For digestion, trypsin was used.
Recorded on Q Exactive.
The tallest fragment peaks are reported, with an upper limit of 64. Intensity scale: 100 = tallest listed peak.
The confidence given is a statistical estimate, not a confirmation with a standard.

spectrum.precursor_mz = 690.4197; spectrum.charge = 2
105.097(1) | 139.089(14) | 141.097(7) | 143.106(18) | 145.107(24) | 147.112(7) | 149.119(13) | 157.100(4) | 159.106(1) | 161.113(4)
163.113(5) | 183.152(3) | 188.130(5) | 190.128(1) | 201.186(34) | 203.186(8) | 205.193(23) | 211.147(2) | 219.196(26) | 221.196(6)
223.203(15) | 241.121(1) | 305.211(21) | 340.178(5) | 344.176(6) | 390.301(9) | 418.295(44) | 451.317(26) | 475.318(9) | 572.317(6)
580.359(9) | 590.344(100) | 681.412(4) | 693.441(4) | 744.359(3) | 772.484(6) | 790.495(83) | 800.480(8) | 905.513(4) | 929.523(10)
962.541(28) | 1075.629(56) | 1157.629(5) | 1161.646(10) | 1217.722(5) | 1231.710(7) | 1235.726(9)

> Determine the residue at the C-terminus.
K = lysine.

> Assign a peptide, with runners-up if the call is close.
  (itraq8)-IGDPLEK(itraq8), 99%

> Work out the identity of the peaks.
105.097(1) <unassigned> | 139.089(14) <unassigned> | 141.097(7) <unassigned> | 143.106(18) <unassigned> | 145.107(24) <unassigned> | 147.112(7) <unassigned> | 149.119(13) <unassigned> | 157.100(4) <unassigned> | 159.106(1) <unassigned> | 161.113(4) <unassigned>
163.113(5) <unassigned> | 183.152(3) <unassigned> | 188.130(5) <unassigned> | 190.128(1) <unassigned> | 201.186(34) <unassigned> | 203.186(8) <unassigned> | 205.193(23) <unassigned> | 211.147(2) <unassigned> | 219.196(26) <unassigned> | 221.196(6) <unassigned>
223.203(15) <unassigned> | 241.121(1) <unassigned> | 305.211(21) <tag ion> | 340.178(5) <unassigned> | 344.176(6) <unassigned> | 390.301(9) <a1> | 418.295(44) <b1> | 451.317(26) <y1> | 475.318(9) <b2> | 572.317(6) <unassigned>
580.359(9) <y2> | 590.344(100) <b3> | 681.412(4) <parent-H2O++> | 693.441(4) <y3> | 744.359(3) <unassigned> | 772.484(6) <y4-H2O> | 790.495(83) <y4> | 800.480(8) <b5> | 905.513(4) <unassigned> | 929.523(10) <b6>
962.541(28) <y6> | 1075.629(56) <unassigned> | 1157.629(5) <unassigned> | 1161.646(10) <unassigned> | 1217.722(5) <unassigned> | 1231.710(7) <unassigned> | 1235.726(9) <unassigned>

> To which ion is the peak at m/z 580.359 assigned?
m/z 580.359 = y2; the last 2 residues (EK), charge 1+.

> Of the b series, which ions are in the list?
b1, b2, b3, b5 and b6.